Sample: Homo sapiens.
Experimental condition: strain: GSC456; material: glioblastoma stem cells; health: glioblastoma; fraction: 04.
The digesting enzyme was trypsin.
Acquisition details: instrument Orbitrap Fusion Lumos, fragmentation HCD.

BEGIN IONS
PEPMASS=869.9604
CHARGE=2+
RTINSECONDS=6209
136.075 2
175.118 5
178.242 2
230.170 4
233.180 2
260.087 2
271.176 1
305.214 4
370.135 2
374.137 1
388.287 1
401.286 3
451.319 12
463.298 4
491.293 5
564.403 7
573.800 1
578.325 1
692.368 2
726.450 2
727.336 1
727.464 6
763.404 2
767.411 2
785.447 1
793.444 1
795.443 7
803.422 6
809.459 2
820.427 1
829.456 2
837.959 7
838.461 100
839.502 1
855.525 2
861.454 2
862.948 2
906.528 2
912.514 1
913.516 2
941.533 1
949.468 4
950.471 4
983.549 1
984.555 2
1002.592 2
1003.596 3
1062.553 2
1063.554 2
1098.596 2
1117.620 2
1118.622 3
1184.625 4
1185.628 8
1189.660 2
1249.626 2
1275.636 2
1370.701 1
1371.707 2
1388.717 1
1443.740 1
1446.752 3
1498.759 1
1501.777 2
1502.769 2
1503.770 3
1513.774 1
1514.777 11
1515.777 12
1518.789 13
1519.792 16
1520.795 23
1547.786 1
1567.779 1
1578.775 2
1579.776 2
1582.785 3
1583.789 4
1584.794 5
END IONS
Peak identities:
175.118 → y1
271.176 → y2-NH3
305.214 → intact tag
401.286 → y3
463.298 → a1
491.293 → b1
578.325 → b2
692.368 → b3
726.450 → y6-CH4SO
763.404 → b4
820.427 → b5
837.959 → p-CH4SO++
912.514 → y8-CH4SO
949.468 → b6
950.471 → b6 iso1
983.549 → y9-CH4SO
984.555 → y9-CH4SO iso1
1062.553 → b7
1184.625 → y11-CH4SO
Top candidate: [+304.2071]-WSNAGELM[+15.9949]ELIR
Chance of being right: 0.90
Alternative assignments: none found
Modifications: a TMTpro tag on the N-terminus and oxidation on M8; Calculated monoisotopic mass: 1737.9044 Da; Bonds covered: 9 of 11; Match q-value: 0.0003; Protein's organism: Homo sapiens; Stretches of unproven order: M8-E9